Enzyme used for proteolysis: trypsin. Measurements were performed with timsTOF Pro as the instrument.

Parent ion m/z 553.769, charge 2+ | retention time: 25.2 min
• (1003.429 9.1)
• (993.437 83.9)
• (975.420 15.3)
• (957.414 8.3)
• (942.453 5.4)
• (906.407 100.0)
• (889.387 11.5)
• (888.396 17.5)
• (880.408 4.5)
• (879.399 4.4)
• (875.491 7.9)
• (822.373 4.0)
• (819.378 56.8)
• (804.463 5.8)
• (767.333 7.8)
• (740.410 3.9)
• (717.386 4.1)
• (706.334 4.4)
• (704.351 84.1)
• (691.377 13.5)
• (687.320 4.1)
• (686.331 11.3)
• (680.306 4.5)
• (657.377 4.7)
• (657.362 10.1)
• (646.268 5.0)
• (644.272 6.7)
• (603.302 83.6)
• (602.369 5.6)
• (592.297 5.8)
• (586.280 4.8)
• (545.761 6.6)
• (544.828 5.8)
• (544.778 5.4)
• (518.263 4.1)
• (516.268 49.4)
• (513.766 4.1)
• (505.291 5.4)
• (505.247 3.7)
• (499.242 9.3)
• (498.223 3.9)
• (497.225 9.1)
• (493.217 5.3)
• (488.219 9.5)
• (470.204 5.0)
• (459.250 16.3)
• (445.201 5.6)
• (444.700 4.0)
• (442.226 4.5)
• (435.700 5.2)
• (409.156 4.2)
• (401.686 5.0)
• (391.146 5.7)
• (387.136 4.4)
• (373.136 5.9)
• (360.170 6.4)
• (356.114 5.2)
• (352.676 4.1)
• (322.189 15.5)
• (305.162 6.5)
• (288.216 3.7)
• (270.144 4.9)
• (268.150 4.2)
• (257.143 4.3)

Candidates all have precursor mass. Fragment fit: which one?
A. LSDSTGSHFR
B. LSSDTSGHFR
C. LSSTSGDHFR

It is B, LSSDTSGHFR.

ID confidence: very high
Explained peaks:
* 906.41 = y8
* 704.35 = y6
* 993.44 = y9
* 603.30 = y5
* 819.38 = y7
* 516.27 = y4
* 888.40 = y8-18
* 459.25 = y3
* 322.19 = y2
* 975.42 = y9-18
* 889.39 = y8-17
* 686.33 = y6-18
* 488.22 = y9-18^2+
* 499.24 = y4-17
* 497.23 = y9^2+
* 767.33 = b8-18
* 305.16 = y2-17
* 391.15 = internal SSDT
* 445.20 = y8-17^2+
* 270.14 = b3-18
* 586.28 = y5-17
* 442.23 = y3-17
* 687.32 = y6-17
* 352.68 = y6^2+
* 444.70 = y8-18^2+